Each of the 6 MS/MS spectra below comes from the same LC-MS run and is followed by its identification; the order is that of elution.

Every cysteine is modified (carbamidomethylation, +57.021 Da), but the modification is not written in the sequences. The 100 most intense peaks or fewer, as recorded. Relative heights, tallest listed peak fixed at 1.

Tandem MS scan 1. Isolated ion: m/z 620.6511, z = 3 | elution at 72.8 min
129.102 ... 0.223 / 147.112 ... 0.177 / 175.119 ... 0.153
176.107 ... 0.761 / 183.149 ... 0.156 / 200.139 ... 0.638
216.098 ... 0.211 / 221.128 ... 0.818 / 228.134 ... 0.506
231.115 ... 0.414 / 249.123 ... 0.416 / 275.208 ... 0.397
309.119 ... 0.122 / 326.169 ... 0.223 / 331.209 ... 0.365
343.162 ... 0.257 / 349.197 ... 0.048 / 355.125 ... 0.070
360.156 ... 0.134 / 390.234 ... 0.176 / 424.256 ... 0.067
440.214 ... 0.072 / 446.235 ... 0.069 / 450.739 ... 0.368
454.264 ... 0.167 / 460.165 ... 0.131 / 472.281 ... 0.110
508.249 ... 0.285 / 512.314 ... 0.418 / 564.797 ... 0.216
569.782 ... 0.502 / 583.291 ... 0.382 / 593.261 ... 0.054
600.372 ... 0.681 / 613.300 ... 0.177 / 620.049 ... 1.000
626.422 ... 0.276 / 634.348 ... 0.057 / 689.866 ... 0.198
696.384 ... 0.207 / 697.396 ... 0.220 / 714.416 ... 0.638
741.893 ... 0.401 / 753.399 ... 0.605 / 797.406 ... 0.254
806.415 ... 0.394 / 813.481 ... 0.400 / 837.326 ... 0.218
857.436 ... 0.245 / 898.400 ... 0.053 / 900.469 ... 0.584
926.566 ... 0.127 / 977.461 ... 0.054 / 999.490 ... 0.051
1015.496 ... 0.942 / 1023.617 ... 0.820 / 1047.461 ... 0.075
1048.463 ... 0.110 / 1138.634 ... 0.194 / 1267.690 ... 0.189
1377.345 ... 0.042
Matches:
- FTESQEDPLVNPIDKK (99%)
Peak identities: 147.112 y(1); 275.208 y(2); 390.234 y(3); 600.372 y(5); 714.416 y(6); 813.481 y(7); 926.566 y(8); 1023.617 y(9); 512.314 y(9)++; 1138.634 y(10); 1267.690 y(11); 634.348 y(11)++; 741.893 y(13)++; 806.415 y(14)++; 249.123 b(2); 593.261 b(5); 837.326 b(7); 1047.461 b(9); 129.102 y(1)-H2O; 349.197 y(6)-NH3++; 689.866 y(12)-NH3++; 797.406 y(14)-H2O++; 231.115 b(2)-H2O; 360.156 b(3)-H2O; 221.128 a(2); 216.098 int SQ; 326.169 int DPL; 424.256 int PLVN; 440.214 int NPID; 454.264 int PIDK; 460.165 int SQED

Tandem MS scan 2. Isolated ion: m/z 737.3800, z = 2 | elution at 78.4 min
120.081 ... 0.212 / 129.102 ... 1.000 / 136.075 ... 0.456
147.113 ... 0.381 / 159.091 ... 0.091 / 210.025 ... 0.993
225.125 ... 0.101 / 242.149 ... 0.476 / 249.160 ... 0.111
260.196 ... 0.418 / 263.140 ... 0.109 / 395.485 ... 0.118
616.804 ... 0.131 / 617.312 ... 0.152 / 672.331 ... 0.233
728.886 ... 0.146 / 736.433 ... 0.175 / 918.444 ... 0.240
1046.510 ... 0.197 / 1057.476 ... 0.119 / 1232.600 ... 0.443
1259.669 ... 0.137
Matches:
- LQWKDEDGLEIK (90%)
Peak identities: 147.113 y(1); 260.196 y(2); 918.444 y(8); 1232.600 y(10); 616.804 y(10)++; 242.149 b(2); 129.102 y(1)-H2O; 672.331 y(11)-NH3++; 225.125 b(2)-NH3; 159.091 imm W

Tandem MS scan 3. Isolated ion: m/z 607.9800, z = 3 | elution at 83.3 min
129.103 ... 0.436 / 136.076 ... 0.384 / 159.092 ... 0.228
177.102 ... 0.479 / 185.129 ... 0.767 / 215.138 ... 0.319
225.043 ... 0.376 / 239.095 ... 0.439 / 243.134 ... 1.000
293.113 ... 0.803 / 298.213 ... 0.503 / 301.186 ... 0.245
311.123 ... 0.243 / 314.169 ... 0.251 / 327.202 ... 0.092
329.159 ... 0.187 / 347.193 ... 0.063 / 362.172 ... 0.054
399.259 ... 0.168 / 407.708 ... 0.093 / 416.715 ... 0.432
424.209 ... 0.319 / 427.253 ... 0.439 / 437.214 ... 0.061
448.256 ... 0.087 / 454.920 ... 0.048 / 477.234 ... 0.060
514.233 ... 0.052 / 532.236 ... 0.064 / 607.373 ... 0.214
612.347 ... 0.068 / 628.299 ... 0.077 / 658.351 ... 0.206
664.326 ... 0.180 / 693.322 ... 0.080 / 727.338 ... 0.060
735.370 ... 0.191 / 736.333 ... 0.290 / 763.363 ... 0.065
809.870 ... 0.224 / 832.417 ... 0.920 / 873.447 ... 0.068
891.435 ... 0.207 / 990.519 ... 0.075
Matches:
- YSKQPTWVPATDFPGK (90%)
Peak identities: 301.186 y(3); 448.256 y(4); 664.326 y(6); 735.370 y(7); 832.417 y(8); 416.715 y(8)++; 891.435 b(7); 990.519 b(8); 129.103 y(1)-H2O; 407.708 y(8)-H2O++; 362.172 b(3)-NH3; 437.214 b(7)-H2O++; 532.236 int PATDF; 136.076 imm Y; 159.092 imm W

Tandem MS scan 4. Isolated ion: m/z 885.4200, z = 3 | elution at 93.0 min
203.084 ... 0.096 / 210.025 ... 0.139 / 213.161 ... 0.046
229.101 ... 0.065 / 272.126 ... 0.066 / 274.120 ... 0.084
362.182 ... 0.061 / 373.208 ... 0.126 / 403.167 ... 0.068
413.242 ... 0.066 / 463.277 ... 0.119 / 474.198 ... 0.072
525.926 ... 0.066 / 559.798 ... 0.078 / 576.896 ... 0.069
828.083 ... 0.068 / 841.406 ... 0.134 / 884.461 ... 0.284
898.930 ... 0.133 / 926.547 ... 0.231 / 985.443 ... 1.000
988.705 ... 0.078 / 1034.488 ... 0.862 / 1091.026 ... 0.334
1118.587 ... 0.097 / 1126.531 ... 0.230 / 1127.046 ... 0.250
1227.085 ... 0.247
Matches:
- AMAEAIVGDDVYGEDTTTNRLEQR (90%)
Peak identities: 1118.587 y(9); 559.798 y(9)++; 841.406 y(14)++; 898.930 y(15)++; 1034.488 y(18)++; 1091.026 y(19)++; 1126.531 y(20)++; 203.084 b(2); 274.120 b(3); 403.167 b(4); 474.198 b(5); 213.161 int IV

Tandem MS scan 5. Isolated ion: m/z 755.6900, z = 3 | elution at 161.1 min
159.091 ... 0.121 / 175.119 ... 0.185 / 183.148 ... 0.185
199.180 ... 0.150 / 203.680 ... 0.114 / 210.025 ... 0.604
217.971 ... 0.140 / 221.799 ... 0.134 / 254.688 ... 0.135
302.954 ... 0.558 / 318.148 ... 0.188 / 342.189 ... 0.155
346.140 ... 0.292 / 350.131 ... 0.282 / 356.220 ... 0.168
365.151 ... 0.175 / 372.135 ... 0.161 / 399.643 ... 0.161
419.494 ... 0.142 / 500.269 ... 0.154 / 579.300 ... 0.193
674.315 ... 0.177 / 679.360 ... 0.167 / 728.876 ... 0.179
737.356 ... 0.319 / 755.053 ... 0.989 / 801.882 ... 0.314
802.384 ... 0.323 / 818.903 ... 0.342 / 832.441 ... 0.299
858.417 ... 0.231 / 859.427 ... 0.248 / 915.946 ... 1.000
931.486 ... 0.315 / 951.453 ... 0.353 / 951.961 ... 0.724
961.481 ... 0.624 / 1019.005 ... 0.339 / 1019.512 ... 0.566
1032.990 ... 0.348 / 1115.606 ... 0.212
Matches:
- EAYADIEAYREEFVGLMMK (90%)
Peak identities: 579.300 y(5); 737.356 y(12)++; 801.882 y(13)++; 858.417 y(14)++; 915.946 y(15)++; 951.453 y(16)++; 1032.990 y(17)++; 346.140 b(3)-H2O; 350.131 int YAD; 802.384 y(13)++ 13C; 951.961 y(16)++ 13C

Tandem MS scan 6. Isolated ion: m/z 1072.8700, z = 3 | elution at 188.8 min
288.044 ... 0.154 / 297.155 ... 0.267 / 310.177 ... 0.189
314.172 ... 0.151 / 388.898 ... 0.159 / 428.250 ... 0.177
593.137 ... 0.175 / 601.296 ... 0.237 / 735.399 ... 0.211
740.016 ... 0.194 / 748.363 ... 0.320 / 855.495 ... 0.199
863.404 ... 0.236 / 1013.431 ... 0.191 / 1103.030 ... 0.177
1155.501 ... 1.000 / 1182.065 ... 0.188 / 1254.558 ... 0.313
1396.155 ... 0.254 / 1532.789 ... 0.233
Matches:
- VSQIQAEIIAHGPVEAAFTVYEDFYQYK (90%)
Peak identities: 310.177 y(2); 601.296 y(4); 748.363 y(5); 863.404 y(6); 1155.501 y(8); 1254.558 y(9); 428.250 b(4); 297.155 b(3)-H2O; 314.172 int AEI

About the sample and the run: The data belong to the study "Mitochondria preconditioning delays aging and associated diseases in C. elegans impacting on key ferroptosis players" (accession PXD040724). Organism of origin: Caenorhabditis elegans. The study asks whether mild iron depletion, through frataxin silencing or the iron chelator bipyridine, protects C. elegans against hypoxia-, age- and proteotoxicity-induced neuromuscular decline, possibly by counteracting ferroptosis. Proteomics of worm lysates was used to examine the mechanism. Recorded for this sample: material: whole worms; extract: tryptic digest of worm lysate. Proteolysis was carried out with trypsin. The instrument used was Q Exactive.